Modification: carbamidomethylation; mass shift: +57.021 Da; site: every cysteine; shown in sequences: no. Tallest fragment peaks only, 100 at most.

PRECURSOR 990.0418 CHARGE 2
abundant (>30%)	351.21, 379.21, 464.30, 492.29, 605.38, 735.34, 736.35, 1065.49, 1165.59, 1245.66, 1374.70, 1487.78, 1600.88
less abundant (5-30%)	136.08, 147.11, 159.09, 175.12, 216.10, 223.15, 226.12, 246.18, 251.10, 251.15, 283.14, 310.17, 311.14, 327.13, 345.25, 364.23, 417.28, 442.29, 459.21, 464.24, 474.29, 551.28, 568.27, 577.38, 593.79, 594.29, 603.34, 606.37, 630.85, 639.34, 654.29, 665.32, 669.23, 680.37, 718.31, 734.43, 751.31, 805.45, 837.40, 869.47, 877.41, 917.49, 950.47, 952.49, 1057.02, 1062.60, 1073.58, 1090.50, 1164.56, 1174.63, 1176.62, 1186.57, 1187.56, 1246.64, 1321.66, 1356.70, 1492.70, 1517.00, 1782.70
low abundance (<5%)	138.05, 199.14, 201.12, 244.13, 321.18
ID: GALHLIEATGVNTVEEVVK
Match confidence: 99%
Modifications: none; Molecular formula: C87H147N23O29; Precursor mass error: -2.3 ppm; Backbone bonds with an ion: 15 of 18; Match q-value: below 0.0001; From protein: 15-hydroxyprostaglandin dehydrogenase [NAD(+)] (MEDL_37075, A0A8S3SW44); Organism: Mytilus edulis; Neutral mass: 1978.069 Da; Order not shown by the fragments: G1-L3, G10-V11
Peak labels:
147.11 y1
201.12 TV internal
216.10 NT internal
223.15 LH-CO internal
246.18 y2
251.15 LH internal
345.25 y3
351.21 a4
364.23 LHL internal
379.21 b4
459.21 TVEE internal
464.30 a5
474.29 y4
492.29 b5
603.34 y5
605.38 b6
639.34 b13²⁺
680.37 b14-NH3²⁺
734.43 b7
805.45 b8
869.47 y16²⁺
917.49 y8
1062.60 b11
1073.58 y10
1174.63 y11
1176.62 b12
1245.66 y12
1356.70 y13-H2O
1374.70 y13
1487.78 y14
1600.88 y15

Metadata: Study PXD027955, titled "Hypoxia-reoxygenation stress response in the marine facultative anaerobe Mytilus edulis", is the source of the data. The sample analysed here came from Mytilus edulis. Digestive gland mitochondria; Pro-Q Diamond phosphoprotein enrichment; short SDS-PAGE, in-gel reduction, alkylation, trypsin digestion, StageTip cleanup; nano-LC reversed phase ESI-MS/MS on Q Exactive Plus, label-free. Sample details: material: digestive gland mitochondria; extract: phosphoprotein enrichment; treatment: hypoxia-reoxygenation (10 min anoxia, 15 min reoxygenation). Protein cleavage by trypsin.